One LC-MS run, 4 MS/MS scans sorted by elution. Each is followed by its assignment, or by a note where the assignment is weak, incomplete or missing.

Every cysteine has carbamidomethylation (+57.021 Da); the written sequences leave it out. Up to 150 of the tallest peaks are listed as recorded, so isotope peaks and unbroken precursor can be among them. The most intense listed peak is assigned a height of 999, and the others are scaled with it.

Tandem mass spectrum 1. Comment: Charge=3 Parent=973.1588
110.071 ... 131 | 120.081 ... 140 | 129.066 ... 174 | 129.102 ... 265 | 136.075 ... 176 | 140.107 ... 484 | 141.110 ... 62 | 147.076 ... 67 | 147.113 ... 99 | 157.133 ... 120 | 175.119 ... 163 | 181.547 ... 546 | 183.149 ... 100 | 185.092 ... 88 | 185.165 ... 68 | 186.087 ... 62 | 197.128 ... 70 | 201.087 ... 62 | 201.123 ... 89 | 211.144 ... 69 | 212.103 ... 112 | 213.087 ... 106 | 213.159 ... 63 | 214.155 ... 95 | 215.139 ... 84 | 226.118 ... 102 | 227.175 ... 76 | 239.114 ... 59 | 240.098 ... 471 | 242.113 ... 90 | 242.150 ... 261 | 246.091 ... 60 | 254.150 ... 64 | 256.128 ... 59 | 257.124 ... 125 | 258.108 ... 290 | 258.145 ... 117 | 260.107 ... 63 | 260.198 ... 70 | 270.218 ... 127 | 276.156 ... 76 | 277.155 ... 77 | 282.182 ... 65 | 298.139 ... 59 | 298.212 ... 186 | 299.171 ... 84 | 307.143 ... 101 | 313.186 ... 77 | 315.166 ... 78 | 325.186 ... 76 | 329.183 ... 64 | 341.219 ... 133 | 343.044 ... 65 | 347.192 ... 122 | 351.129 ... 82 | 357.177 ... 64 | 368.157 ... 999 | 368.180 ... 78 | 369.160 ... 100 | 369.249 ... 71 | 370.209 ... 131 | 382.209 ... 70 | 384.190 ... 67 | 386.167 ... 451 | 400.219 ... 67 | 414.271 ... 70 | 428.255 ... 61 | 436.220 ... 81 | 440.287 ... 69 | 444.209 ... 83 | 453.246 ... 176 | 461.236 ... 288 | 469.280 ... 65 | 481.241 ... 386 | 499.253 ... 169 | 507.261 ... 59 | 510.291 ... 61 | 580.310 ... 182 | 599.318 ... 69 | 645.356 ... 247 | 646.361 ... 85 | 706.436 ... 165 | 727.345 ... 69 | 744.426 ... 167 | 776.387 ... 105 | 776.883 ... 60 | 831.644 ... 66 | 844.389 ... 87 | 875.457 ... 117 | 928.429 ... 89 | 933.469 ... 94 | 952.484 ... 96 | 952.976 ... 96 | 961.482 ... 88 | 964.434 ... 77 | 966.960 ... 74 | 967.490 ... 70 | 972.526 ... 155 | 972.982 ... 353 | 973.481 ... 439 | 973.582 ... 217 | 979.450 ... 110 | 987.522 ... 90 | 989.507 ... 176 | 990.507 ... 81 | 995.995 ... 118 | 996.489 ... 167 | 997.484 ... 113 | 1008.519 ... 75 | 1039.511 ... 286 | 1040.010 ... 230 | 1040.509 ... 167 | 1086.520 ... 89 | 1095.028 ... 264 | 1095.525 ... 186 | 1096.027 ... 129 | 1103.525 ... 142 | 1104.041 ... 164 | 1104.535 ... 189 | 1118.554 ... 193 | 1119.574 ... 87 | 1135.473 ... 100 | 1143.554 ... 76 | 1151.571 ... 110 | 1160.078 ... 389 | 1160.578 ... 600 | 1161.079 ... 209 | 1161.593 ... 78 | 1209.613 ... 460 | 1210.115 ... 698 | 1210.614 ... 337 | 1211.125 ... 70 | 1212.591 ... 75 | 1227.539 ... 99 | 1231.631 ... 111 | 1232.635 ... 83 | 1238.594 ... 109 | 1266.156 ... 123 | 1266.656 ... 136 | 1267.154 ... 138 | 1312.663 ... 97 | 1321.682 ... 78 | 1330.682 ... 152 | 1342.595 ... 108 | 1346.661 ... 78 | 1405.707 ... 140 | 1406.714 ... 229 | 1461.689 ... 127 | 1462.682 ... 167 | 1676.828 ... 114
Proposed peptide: EQQIVIQSSGGLSKDDIENMVK(prop)NAEK selected as M+1
How sure: probable
Runners-up: none close
Bonds covered: 21 of 25
Organism: Homo sapiens
Peak assignments:
* 147.113 = y1
* 276.156 = y2
* 347.192 = y3
* 461.236 = y4
* 645.356 = y5
* 744.426 = y6
* 875.457 = y7
* 989.507 = y8
* 1118.554 = y9
* 1231.631 = y10
* 1346.661 = y11
* 1461.689 = y12
* 1676.828 = y14
* 952.484 = y17²⁺
* 995.995 = y18²⁺
* 1039.511 = y19²⁺
* 1103.525 = y20²⁺
* 1160.078 = y21²⁺
* 1209.613 = y22²⁺
* 1266.156 = y23²⁺
* 258.108 = b2
* 386.167 = b3
* 499.253 = b4
* 129.102 = y1-H2O
* 258.145 = y2-H2O
* 329.183 = y3-H2O
* 444.209 = y4-NH3
* 1095.028 = y20-NH3²⁺
* 1151.571 = y21-NH3²⁺
* 1321.682 = y24-NH3²⁺
* 240.098 = b2-H2O
* 368.157 = b3-H2O
* 481.241 = b4-H2O
* 580.310 = b5-H2O
* 996.489 = b9-NH3
* 1312.663 = b24-NH3²⁺
* 185.165 = IV-CO internal
* 186.087 = NA internal
* 201.087 = AE internal
* 201.123 = LS internal
* 213.159 = IV internal
* 214.155 = QI-CO internal
* 242.150 = QI internal
* 246.091 = NM internal
* 257.124 = QQ internal
* 299.171 = K(prop)N internal
* 315.166 = SGGL internal
* 341.219 = QIV internal
* 357.177 = IEN internal
* 370.209 = QQI internal
* 469.280 = QQIV internal
* 369.160 = b3-H2O M+1
* 646.361 = y5 M+1
* 990.507 = y8 M+1
* 997.484 = b9-NH3 M+1
* 1040.010 = y19²⁺ M+1
* 1040.509 = y19²⁺ M+2
* 1095.525 = y20-NH3²⁺ M+1
* 1096.027 = y20-NH3²⁺ M+2
* 1160.578 = y21²⁺ M+1
* 1161.079 = y21²⁺ M+2
* 1210.115 = y22²⁺ M+1
* 1210.614 = y22²⁺ M+2
* 1211.125 = y22²⁺ M+3
* 1232.635 = y10 M+1
* 1266.656 = y23²⁺ M+1
* 1267.154 = y23²⁺ M+2
* 1462.682 = y12 M+1

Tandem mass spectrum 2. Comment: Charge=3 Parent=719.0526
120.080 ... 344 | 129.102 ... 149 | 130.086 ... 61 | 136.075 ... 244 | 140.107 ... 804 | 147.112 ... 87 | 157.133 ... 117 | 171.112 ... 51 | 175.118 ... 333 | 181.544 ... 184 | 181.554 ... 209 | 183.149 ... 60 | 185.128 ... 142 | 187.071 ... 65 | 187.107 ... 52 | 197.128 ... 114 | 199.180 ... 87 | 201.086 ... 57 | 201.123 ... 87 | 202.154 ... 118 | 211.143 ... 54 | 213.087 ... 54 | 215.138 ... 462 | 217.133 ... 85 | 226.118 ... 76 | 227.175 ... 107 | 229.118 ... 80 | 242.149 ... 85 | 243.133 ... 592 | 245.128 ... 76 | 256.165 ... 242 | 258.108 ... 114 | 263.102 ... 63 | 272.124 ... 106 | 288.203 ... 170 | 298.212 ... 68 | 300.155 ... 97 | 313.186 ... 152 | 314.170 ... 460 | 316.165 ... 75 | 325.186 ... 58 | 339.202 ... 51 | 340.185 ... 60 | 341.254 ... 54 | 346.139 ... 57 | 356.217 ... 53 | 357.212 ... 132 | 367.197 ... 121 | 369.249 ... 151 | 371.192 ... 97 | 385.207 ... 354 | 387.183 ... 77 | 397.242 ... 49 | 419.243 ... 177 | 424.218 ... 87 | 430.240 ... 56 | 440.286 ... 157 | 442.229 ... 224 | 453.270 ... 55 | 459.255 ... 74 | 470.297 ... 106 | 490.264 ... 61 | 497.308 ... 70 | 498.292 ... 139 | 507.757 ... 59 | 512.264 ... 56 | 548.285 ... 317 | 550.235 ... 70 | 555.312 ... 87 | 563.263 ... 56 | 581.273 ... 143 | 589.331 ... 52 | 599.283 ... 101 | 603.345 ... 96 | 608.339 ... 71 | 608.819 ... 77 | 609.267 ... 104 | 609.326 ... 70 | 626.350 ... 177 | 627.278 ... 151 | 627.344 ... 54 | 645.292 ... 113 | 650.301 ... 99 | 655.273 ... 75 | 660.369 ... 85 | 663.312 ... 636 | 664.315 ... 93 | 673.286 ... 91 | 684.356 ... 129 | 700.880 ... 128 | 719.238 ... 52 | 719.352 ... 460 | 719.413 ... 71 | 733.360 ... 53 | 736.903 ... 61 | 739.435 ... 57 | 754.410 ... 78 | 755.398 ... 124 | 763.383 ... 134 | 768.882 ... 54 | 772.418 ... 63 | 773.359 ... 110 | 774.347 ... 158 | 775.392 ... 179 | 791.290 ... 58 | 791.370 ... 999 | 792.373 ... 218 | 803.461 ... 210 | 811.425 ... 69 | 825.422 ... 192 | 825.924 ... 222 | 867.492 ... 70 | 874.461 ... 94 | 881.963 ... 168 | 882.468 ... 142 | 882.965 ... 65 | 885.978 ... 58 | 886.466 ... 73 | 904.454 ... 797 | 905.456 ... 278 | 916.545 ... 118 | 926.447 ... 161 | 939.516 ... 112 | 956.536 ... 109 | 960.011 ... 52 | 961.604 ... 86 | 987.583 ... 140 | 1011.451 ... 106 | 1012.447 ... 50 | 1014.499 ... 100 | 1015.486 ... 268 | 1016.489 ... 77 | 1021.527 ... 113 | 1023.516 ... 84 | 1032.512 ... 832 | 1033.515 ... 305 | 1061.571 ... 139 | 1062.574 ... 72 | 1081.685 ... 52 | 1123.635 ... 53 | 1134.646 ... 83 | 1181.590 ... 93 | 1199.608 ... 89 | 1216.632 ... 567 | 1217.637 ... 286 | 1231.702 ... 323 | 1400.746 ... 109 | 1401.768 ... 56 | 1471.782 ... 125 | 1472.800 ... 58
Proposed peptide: LEAALGEAK(prop)K(prop)QLQDEMLR
How sure: probable
Runners-up: none close
Mass error: +0.2 ppm
Bonds covered: 17 of 17
Organism: Homo sapiens
Peak assignments:
* 175.118 = y1
* 288.203 = y2
* 419.243 = y3
* 548.285 = y4
* 663.312 = y5
* 791.370 = y6
* 904.454 = y7
* 1032.512 = y8
* 1216.632 = y9
* 608.819 = y9²⁺
* 1400.746 = y10
* 700.880 = y10²⁺
* 1471.782 = y11
* 885.978 = y14²⁺
* 1021.527 = y17²⁺
* 243.133 = b2
* 314.170 = b3
* 385.207 = b4
* 498.292 = b5
* 555.312 = b6
* 684.356 = b7
* 755.398 = b8
* 939.516 = b9
* 1123.635 = b10
* 626.350 = b11²⁺
* 773.359 = y6-H2O
* 774.347 = y6-NH3
* 387.183 = y6-H2O²⁺
* 1014.499 = y8-H2O
* 1015.486 = y8-NH3
* 507.757 = y8-H2O²⁺
* 1199.608 = y9-NH3
* 367.197 = b4-H2O
* 215.138 = a2
* 357.212 = a4
* 470.297 = a5
* 157.133 = AL-CO internal
* 171.112 = LG internal
* 185.128 = AL internal
* 187.071 = GE internal
* 201.086 = EA internal
* 242.149 = QL internal
* 256.165 = AK(prop) internal
* 258.108 = GEA internal
* 272.124 = EAA internal
* 300.155 = LGE internal
* 313.186 = K(prop)Q internal
* 341.254 = K(prop)K(prop)-CO internal
* 369.249 = K(prop)K(prop) internal
* 371.192 = ALGE internal
* 440.286 = AK(prop)K(prop) internal
* 442.229 = GEAK(prop) internal
* 497.308 = K(prop)K(prop)Q internal
* 609.326 = y9²⁺ M+1
* 664.315 = y5 M+1
* 792.373 = y6 M+1
* 905.456 = y7 M+1
* 1016.489 = y8-NH3 M+1
* 1033.515 = y8 M+1
* 1217.637 = y9 M+1

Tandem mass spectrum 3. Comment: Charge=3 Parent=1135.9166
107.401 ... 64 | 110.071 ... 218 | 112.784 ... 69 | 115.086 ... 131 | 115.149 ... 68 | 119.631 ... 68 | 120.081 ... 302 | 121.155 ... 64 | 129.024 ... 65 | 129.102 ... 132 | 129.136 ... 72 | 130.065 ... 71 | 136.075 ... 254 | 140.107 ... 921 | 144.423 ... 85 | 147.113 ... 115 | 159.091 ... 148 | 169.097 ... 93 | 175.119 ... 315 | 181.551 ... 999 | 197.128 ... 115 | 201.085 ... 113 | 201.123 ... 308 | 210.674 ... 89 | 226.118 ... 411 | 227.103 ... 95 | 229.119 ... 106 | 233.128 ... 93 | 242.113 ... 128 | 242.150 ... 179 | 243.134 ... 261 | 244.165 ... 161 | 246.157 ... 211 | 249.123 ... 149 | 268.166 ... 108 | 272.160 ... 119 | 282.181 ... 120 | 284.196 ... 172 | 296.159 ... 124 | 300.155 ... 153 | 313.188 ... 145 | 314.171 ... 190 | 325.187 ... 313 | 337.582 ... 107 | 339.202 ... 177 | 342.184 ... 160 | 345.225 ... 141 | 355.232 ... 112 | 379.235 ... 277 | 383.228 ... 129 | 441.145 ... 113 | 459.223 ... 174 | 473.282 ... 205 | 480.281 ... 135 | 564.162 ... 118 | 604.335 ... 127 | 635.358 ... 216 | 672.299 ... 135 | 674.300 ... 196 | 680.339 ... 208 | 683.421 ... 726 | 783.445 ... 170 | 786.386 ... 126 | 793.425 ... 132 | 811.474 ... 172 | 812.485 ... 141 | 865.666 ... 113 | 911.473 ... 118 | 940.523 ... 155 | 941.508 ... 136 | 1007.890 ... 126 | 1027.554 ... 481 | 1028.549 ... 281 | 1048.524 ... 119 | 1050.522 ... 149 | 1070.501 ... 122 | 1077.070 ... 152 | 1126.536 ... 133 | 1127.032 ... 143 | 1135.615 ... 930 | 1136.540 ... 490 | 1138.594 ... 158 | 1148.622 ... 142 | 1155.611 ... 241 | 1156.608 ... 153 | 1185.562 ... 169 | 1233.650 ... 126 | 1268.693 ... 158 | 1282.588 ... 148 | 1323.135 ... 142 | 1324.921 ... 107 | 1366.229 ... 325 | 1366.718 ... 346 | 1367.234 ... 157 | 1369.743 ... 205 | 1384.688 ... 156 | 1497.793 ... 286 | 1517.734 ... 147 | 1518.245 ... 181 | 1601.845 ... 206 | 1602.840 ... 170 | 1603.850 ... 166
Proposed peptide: ESDTGLAPPALWDLAADK(prop)QTLQSEQPLQVAR selected as M+1
How sure: possible
Runners-up: none close
Peak assignments:
* 175.119 = y1
* 246.157 = y2
* 345.225 = y3
* 473.282 = y4
* 683.421 = y6
* 811.474 = y7
* 940.523 = y8
* 1027.554 = y9
* 1155.611 = y10
* 1268.693 = y11
* 1369.743 = y12
* 1497.793 = y13
* 1233.650 = y21²⁺
* 1366.229 = y24²⁺
* 674.300 = b7
* 1138.594 = y10-NH3
* 242.150 = GLA internal
* 272.160 = TGL internal
* 282.181 = LAP internal
* 300.155 = DLA internal
* 339.202 = QPL internal
* 379.235 = LAPP internal
* 680.339 = PPALWD internal
* 159.091 = W immonium
* 1028.549 = y9 M+1
* 1156.608 = y10 M+1

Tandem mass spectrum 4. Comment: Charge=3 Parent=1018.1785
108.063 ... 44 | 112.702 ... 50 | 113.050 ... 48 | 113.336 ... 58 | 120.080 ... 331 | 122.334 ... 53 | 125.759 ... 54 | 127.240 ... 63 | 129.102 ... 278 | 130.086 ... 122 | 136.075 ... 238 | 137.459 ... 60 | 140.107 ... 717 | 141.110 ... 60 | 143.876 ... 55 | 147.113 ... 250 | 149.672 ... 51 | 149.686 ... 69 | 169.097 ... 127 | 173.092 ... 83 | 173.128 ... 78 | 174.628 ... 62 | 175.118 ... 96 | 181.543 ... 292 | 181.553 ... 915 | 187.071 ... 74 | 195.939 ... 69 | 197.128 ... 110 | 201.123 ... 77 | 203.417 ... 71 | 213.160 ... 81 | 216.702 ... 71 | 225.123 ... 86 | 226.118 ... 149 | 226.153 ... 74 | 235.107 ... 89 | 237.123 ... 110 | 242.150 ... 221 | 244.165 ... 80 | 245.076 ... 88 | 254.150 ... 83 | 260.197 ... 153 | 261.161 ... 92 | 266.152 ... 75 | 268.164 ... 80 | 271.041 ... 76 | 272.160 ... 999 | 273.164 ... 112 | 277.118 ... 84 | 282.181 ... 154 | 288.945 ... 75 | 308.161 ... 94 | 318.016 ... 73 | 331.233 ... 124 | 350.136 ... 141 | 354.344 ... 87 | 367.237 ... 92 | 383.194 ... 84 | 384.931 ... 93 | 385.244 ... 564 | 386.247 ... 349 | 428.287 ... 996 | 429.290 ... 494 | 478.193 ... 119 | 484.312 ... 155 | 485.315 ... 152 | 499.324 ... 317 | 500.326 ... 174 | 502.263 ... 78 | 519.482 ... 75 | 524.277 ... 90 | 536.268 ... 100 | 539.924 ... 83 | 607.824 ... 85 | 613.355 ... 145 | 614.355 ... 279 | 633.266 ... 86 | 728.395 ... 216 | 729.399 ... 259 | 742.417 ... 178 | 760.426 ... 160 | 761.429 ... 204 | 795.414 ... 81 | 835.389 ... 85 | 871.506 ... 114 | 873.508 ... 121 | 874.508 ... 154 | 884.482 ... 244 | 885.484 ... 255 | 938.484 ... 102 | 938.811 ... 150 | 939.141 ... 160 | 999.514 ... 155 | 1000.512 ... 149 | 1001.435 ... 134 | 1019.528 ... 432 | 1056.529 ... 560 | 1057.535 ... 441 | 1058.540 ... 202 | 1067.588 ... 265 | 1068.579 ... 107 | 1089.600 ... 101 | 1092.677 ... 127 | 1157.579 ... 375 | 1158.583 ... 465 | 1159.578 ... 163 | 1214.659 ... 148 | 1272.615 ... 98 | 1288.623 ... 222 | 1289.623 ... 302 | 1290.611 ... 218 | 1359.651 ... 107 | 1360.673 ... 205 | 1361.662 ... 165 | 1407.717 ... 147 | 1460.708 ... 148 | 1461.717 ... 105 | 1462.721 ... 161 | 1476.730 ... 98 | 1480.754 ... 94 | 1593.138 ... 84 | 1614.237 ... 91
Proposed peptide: SK(prop)IVEFLQSFDEITAMTGDGVNDAPALK
How sure: probable
Runners-up: none close
Mass error: +0.9 ppm
Bonds covered: 20 of 27
Organism: Homo sapiens
Peak assignments:
* 147.113 = y1
* 260.197 = y2
* 331.233 = y3
* 428.287 = y4
* 499.324 = y5
* 614.355 = y6
* 728.395 = y7
* 884.482 = y9
* 999.514 = y10
* 1056.529 = y11
* 1157.579 = y12
* 1288.623 = y13
* 1359.651 = y14
* 1460.708 = y15
* 272.160 = b2
* 385.244 = b3
* 484.312 = b4
* 613.355 = b5
* 760.426 = b6
* 873.508 = b7
* 129.102 = y1-H2O
* 130.086 = y1-NH3
* 254.150 = b2-H2O
* 367.237 = b3-H2O
* 742.417 = b6-H2O
* 1462.721 = b12-NH3
* 244.165 = a2
* 169.097 = AP internal
* 173.092 = TA internal
* 187.071 = DA internal
* 213.160 = IV internal
* 235.107 = SF internal
* 242.150 = LQ internal
* 245.076 = DE internal
* 261.161 = FL internal
* 277.118 = EF internal
* 282.181 = PAL internal
* 350.136 = SFD internal
* 478.193 = QSFD internal
* 120.080 = F immonium
* 273.164 = b2 M+1
* 429.290 = y4 M+1
* 500.326 = y5 M+1
* 885.484 = y9 M+1
* 1000.512 = y10 M+1
* 1057.535 = y11 M+1
* 1058.540 = y11 M+2
* 1158.583 = y12 M+1
* 1159.578 = y12 M+2
* 1289.623 = y13 M+1
* 1461.717 = y15 M+1

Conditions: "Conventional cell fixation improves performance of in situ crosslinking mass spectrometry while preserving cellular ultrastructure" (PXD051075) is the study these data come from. Species listed for the study: Escherichia coli and Homo sapiens. The study tests whether pre-fixing cells with 4% formaldehyde, optionally followed by Triton X-100 permeabilization, preserves cell structure and improves in situ protein labeling and crosslinking for crosslinking mass spectrometry. These runs are monovalent NHS-ester labeling experiments in A549 lung carcinoma cells, comparing live cells with formaldehyde-fixed and fixed plus permeabilized cells, to measure the percent of the proteome labeled. Protease used: trypsin. MS instrument: Orbitrap Eclipse | fragmentation: HCD.